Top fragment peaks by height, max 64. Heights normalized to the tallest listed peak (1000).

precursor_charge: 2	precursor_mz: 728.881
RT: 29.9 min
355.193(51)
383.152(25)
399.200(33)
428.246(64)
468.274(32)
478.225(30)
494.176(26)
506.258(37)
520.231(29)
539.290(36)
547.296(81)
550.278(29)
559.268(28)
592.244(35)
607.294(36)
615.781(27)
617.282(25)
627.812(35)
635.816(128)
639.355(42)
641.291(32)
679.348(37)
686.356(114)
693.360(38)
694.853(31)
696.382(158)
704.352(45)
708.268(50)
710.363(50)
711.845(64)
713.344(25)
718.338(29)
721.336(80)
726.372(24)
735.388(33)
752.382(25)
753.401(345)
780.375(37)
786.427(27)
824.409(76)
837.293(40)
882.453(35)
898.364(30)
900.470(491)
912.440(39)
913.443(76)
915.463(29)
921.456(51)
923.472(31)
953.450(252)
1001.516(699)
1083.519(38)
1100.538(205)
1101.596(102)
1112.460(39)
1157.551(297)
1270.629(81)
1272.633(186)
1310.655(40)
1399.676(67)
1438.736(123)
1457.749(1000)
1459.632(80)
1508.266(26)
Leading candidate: AIGDVTFGPMLAHK (very strong, 99%)
Elemental formula: C66H105N17O18S; Monoisotopic mass: 1455.7544 Da; Matched intensity: 34%; Cleavages seen: 7 of 13; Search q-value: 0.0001; Protein: Dihydrolipoyl dehydrogenase (PDIGIT_LOCUS8031, A0A9W4XRK9); Position in protein: 354-367; Taxon: Periconia digitata; Order not fixed by the main ion series: G3-V5, P9-H13
Peak labels:
355.193(51) [none]
383.152(25) [none]
399.200(33) [int. GPML]
428.246(64) [none]
468.274(32) [none]
478.225(30) [none]
494.176(26) [none]
506.258(37) [none]
520.231(29) [none]
539.290(36) [none]
547.296(81) [none]
550.278(29) [int. PMLAH]
559.268(28) [none]
592.244(35) [none]
607.294(36) [none]
615.781(27) [none]
617.282(25) [none]
627.812(35) [y12-H2O++]
635.816(128) [none]
639.355(42) [none]
641.291(32) [none]
679.348(37) [y6-NH3]
686.356(114) [none]
693.360(38) [y13++]
694.853(31) [none]
696.382(158) [y6]
704.352(45) [b7]
708.268(50) [none]
710.363(50) [none]
711.845(64) [none]
713.344(25) [none]
718.338(29) [none]
721.336(80) [none]
726.372(24) [none]
735.388(33) [none]
752.382(25) [none]
753.401(345) [y7]
780.375(37) [none]
786.427(27) [none]
824.409(76) [none]
837.293(40) [none]
882.453(35) [none]
898.364(30) [none]
900.470(491) [y8]
912.440(39) [none]
913.443(76) [none]
915.463(29) [none]
921.456(51) [none]
923.472(31) [none]
953.450(252) [none]
1001.516(699) [y9]
1083.519(38) [none]
1100.538(205) [none]
1101.596(102) [none]
1112.460(39) [none]
1157.551(297) [none]
1270.629(81) [none]
1272.633(186) [y12]
1310.655(40) [b13]
1399.676(67) [none]
1438.736(123) [none]
1457.749(1000) [none]
1459.632(80) [none]
1508.266(26) [none]

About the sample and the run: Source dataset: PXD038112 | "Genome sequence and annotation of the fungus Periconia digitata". The material is from Periconia digitata. Proteomic data were generated to support genome annotation of the fungus Periconia digitata, grown in several liquid media. Mycelium proteins were extracted sequentially with different buffers and analysed by LC-MS/MS. Experimental condition: strain: Y3 (CNCM I-4278); material: mycelium. Digest: trypsin. The measurements were made on timsTOF Pro.